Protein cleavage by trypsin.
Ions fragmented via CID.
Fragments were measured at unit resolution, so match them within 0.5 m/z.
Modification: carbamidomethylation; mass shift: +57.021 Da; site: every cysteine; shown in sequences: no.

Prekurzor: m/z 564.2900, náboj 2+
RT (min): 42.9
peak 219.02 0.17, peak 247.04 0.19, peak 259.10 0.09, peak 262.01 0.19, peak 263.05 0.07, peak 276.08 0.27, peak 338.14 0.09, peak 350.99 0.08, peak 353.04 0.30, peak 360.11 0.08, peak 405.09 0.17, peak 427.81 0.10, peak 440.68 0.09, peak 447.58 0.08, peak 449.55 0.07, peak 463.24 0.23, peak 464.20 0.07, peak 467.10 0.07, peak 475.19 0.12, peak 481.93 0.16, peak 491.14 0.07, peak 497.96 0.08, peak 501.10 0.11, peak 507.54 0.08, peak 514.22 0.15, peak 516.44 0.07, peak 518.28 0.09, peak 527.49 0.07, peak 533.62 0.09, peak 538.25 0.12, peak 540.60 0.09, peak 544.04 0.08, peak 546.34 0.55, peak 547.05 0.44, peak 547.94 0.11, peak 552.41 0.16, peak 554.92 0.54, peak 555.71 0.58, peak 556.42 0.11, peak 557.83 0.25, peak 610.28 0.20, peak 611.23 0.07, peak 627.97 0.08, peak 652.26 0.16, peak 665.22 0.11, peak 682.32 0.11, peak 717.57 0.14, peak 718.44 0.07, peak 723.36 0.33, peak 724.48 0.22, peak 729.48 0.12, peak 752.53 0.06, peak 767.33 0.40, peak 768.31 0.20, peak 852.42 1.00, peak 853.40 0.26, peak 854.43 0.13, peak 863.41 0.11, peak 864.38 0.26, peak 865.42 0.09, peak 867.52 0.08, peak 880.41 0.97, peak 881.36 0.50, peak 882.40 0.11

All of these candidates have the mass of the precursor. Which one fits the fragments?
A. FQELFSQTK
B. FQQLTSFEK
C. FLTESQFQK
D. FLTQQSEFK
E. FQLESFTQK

(A)

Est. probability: 99%
Marked peaks: {"259.10": "b2-NH3", "276.08": "b2", "405.09": "b3", "463.24": "y4", "464.20": "y4 13C", "518.28": "b4", "555.71": "precursor-H2O++", "610.28": "y5", "611.23": "y5 13C", "665.22": "b5", "723.36": "y6", "852.42": "y7", "853.40": "y7 13C", "863.41": "b7-NH3", "880.41": "b7", "881.36": "b7 13C"}